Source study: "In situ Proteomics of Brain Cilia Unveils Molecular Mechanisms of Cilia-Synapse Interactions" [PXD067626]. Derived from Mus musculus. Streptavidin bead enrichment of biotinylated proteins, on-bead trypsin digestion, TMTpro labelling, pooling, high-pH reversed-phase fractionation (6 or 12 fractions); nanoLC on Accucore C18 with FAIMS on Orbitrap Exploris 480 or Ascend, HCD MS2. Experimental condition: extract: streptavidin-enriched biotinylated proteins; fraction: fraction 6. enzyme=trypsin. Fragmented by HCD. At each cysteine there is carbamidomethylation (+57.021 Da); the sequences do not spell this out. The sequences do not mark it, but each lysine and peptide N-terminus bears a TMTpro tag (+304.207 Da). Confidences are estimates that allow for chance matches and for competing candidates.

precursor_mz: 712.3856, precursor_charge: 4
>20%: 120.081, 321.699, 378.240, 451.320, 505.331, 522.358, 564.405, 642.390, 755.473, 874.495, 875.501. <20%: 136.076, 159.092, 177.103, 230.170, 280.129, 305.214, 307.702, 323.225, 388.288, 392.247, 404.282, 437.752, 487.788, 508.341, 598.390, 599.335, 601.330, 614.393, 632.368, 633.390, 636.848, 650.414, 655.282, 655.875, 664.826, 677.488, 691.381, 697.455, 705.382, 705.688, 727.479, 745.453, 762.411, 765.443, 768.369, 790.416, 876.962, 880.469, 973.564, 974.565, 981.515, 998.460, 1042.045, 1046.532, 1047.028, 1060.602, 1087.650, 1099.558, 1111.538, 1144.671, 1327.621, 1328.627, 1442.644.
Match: SLHLPSFDAHLTELTDDQAK, firm
Modified residues: only the fixed ones
Formula: C114[13C]14H202N28[15N]4O40
Error: +0.9 ppm
Backbone bonds with an ion: 14 of 19
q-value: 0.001
Protein match: S-adenosylhomocysteine hydrolase-like protein 1 (Ahcyl1, Q80SW1)
Location: 494-513
Order not fixed by the main ion series: P5-D8, L11-E13
Fragment matches: y1 = 451.320; y2 = 522.358; y3 = 650.414; y4 = 765.443; y5 = 880.469; y6 = 981.515; y16²⁺ = 1046.532; b1 = 392.247; b2 = 505.331; b3 = 642.390; b3²⁺ = 321.699; b4 = 755.473; b4²⁺ = 378.240; b8²⁺ = 601.330; b9²⁺ = 636.848; b10²⁺ = 705.382; b13²⁺ = 876.962; y3-NH3 = 633.390; a3 = 614.393; a4 = 727.479; internal PSFDAH = 655.282; imm(F) = 120.081; cleaved tag = 305.214; y16²⁺+i = 1047.028